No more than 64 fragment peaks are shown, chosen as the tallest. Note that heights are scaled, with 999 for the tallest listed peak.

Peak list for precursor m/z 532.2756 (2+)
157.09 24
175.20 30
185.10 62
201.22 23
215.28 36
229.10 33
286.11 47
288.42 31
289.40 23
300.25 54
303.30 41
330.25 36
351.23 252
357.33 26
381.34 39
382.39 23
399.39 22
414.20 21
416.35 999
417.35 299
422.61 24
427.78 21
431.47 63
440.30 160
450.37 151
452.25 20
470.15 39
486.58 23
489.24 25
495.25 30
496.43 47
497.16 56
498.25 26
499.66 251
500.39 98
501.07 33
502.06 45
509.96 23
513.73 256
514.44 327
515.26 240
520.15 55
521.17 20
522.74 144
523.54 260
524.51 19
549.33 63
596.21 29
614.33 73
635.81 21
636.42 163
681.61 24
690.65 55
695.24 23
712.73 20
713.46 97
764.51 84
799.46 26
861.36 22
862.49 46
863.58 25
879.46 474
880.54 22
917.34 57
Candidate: AIDQSVVGM(+15.99)K
Certainty: 99%
PTMs: oxidation on M9 | Precursor error: -1.2 ppm | Matched intensity: 34% | Cleavages seen: 6 of 9 | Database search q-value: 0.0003 | Neutral mass: 1062.537 Da | Order not fixed by the main ion series: A1-I2, G8-K10
Peak identities:
* 879.46 = y8
* 523.54 = precursor-H2O++
* 351.23 = y3
* 636.42 = y6
* 440.30 = y8++
* 450.37 = y4
* 713.46 = b7
* 764.51 = y7
* 614.33 = b6
* 549.33 = y5
* 185.10 = b2
* 300.25 = b3
* 862.49 = y8-NH3
* 863.58 = y8-NH3 isotope
* 157.09 = a2
* 880.54 = y8 isotope

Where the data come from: Species in the dataset: Bathymodiolus thermophilus and Bathymodiolus azoricus. Recorded for this sample: material: gill tissue. enzyme=trypsin. Fragments were measured at unit resolution, so match them within 0.5 m/z.